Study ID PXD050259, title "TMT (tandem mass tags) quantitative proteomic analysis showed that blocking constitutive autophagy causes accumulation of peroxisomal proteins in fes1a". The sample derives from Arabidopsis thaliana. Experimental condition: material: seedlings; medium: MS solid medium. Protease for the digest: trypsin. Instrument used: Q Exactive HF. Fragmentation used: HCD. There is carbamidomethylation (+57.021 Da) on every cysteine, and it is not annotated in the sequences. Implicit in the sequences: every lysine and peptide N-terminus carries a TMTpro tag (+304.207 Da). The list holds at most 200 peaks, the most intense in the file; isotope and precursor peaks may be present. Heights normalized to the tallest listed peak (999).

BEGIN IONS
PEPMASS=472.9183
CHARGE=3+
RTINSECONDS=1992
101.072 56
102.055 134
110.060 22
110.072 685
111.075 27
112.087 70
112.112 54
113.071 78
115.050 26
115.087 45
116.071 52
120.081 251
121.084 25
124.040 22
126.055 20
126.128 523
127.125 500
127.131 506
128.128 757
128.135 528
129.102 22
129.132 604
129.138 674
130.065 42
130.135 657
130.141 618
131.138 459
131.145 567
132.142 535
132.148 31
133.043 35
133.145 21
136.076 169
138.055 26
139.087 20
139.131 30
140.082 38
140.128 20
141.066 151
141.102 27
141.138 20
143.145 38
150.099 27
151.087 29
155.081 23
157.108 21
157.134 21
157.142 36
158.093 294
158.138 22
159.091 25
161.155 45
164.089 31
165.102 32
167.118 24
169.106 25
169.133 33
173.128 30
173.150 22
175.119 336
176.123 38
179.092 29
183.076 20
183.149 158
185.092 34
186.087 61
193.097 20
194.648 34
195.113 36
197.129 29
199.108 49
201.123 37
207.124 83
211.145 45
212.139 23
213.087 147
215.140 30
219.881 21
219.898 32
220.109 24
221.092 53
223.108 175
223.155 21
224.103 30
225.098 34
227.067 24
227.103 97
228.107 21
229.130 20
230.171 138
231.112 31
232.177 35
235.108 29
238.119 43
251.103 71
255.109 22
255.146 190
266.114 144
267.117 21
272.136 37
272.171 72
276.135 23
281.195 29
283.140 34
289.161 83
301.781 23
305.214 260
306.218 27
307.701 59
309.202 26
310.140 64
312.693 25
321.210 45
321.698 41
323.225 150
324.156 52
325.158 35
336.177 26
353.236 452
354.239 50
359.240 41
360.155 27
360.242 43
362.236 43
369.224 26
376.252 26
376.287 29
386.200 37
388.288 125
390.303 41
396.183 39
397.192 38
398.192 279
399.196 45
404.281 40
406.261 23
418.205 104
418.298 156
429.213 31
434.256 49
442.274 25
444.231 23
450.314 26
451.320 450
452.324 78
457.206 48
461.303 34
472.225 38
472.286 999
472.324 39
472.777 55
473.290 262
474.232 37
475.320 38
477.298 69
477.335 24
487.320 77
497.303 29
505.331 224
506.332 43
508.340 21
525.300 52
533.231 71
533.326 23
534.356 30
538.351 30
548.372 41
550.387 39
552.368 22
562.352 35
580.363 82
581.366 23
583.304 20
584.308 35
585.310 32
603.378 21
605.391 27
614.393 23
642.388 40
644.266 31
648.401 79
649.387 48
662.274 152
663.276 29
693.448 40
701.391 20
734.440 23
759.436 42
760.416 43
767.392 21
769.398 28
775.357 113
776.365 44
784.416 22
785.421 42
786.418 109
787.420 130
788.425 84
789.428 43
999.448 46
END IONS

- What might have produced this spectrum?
  LSHLEDENR (0.99)

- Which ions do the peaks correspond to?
  175.119	y1
289.161	y2
418.205	y3
533.231	y4
662.274	y5
775.357	y6
999.448	y8
418.298	b1
505.331	b2
642.388	b3
321.698	b3²⁺
157.108	y1-H2O
158.093	y1-NH3
272.136	y2-NH3
644.266	y5-H2O
487.320	b2-H2O
312.693	b3-H2O²⁺
390.303	a1
477.335	a2
614.393	a3
102.055	imm(E)
110.072	imm(H)
112.087	imm(R-NH3)
305.214	intact tag
126.128	tag reporter
127.125	tag reporter
127.131	tag reporter
128.128	tag reporter
128.135	tag reporter
129.132	tag reporter
129.138	tag reporter
130.135	tag reporter
130.141	tag reporter
131.138	tag reporter
131.145	tag reporter
132.142	tag reporter
132.148	tag reporter
133.145	tag reporter
111.075	imm(H) iso1
176.123	y1 iso1
306.218	intact tag iso1
506.332	b2 iso1
663.276	y5 iso1
776.365	y6 iso1